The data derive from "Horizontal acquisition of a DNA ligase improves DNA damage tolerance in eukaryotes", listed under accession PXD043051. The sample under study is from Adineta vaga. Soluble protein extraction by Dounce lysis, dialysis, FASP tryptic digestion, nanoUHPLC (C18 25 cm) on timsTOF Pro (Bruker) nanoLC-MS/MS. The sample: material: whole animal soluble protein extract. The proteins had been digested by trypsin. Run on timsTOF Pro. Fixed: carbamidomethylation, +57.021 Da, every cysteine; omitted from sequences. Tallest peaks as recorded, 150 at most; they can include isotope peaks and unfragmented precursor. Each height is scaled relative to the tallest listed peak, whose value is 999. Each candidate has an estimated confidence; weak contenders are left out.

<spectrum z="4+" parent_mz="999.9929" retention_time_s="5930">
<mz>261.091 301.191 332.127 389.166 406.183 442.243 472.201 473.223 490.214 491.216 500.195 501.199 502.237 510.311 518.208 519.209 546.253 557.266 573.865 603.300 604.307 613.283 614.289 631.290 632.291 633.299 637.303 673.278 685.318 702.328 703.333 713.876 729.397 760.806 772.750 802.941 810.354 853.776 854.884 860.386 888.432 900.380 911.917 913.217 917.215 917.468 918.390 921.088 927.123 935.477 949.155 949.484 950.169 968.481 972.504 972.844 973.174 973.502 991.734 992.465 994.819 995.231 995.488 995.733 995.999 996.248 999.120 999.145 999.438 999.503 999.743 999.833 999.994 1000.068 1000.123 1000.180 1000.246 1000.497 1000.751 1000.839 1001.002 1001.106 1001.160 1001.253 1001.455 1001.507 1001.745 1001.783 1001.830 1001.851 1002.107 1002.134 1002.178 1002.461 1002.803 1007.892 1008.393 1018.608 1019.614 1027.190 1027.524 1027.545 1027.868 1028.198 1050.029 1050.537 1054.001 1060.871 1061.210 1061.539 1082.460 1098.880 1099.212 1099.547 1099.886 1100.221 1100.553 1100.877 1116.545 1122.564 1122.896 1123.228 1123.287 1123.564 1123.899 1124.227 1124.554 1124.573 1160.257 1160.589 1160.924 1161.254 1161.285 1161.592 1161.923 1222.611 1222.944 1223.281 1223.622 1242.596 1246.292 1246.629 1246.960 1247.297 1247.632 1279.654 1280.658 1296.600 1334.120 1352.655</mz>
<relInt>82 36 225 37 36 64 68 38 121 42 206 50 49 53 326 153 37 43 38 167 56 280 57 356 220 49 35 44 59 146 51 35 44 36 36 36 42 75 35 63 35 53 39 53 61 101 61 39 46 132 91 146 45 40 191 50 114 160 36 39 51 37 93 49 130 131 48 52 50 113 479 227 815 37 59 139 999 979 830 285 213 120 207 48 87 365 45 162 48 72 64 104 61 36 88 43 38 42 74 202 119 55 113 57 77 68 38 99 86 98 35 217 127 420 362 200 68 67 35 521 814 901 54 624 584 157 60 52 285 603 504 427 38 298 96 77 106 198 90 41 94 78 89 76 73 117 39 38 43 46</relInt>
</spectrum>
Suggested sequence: EMAWIADTYASTVGWEEIHAN(deam)GCVTGKPILVGGIHGR
Confidence in the match: low, 40%
Measured neutral mass: 3995.942 Da
Fragment ions:
| m/z | ion |
|---|---|
| 1018.608 | y10 |
| 573.865 | y11^2 |
| 972.504 | y19^2 |
| 729.397 | y21^3 |
| 1279.654 | y24^2 |
| 949.155 | y27^3 |
| 1027.190 | y29^3 |
| 1060.871 | y30^3 |
| 1222.611 | y34^3 |
| 917.215 | y34^4 |
| 1246.292 | y35^3 |
| 261.091 | b2 |
| 332.127 | b3 |
| 518.208 | b4 |
| 631.290 | b5 |
| 702.328 | b6 |
| 500.195 | b4-18 |
| 613.283 | b5-18 |
| 490.214 | a4 |
| 603.300 | a5 |
| 995.488 | parent-18^4 |
| 999.994 | parent^4 |
| 389.166 | int. MAW |
| 442.243 | int. AWIA |
| 491.216 | a4 isotope |
| 501.199 | b4-18 isotope |
| 519.209 | b4 isotope |
| 604.307 | a5 isotope |
| 614.289 | b5-18 isotope |
| 632.291 | b5 isotope |
| 633.299 | b5 2nd isotope |
| 703.333 | b6 isotope |
| 917.468 | y34^4 isotope |
| 949.484 | y27^3 isotope |
| 995.733 | parent-18^4 isotope |
| 1027.524 | y29^3 isotope |
| 1027.868 | y29^3 2nd isotope |
| 1028.198 | y29^3 3rd isotope |
| 1061.210 | y30^3 isotope |
| 1061.539 | y30^3 2nd isotope |
| 1222.944 | y34^3 isotope |
| 1223.281 | y34^3 2nd isotope |
| 1223.622 | y34^3 3rd isotope |
| 1246.629 | y35^3 isotope |
| 1246.960 | y35^3 2nd isotope |
| 1247.297 | y35^3 3rd isotope |